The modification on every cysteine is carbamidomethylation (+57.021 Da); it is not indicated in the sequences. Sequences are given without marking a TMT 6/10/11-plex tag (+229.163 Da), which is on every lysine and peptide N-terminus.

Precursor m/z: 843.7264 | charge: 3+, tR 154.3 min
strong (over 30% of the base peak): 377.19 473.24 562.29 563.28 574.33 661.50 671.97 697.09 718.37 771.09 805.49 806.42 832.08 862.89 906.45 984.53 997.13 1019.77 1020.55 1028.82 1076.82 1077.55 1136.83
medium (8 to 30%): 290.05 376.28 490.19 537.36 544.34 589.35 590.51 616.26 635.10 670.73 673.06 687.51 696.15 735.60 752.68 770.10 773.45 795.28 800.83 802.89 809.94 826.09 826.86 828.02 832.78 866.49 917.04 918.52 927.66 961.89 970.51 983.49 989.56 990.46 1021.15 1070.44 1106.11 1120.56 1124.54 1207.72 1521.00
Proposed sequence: DQAQCGSCWAFALSEVLSDR
Reliability: very high, 99%
Mods: only the fixed ones; Cleavages seen: 12 of 19; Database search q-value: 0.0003; From protein: Gut-specific cysteine proteinase (PAPYR_6315, A0ABQ8UFJ1); Organism: Paratrimastix pyriformis; Precursor neutral mass: 2528.157 Da
Identified fragments: y2 (290.05); y3 (377.19); b2 (473.24); y4 (490.19); b3 (544.34); y5 (589.35); b10++ or y12++ (697.09); y6 (718.37); b11++ (771.09); y7 (805.49); b13++ (862.89); b14++ (906.45); y8 (918.52); b15-H2O++ (961.89); y9 (989.56); y9 iso1 (990.46); b16++ (1020.55); y18++ (1028.82); b17++ (1076.82); b18++ (1120.56); y10 (1136.83); y11 (1207.72)

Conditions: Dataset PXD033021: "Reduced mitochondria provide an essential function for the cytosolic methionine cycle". The sample comes from Paratrimastix pyriformis. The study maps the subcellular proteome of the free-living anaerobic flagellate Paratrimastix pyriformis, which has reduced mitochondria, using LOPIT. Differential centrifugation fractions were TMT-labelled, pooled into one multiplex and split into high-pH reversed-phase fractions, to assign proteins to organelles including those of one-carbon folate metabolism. Conditions of this sample: material: cells; tmt channels: differential centrifugation subcellular fractions (LOPIT). Protease: trypsin. Instrument = Orbitrap Fusion; fragmentation = CID. Fragments were measured at unit resolution, so match them within 0.5 m/z.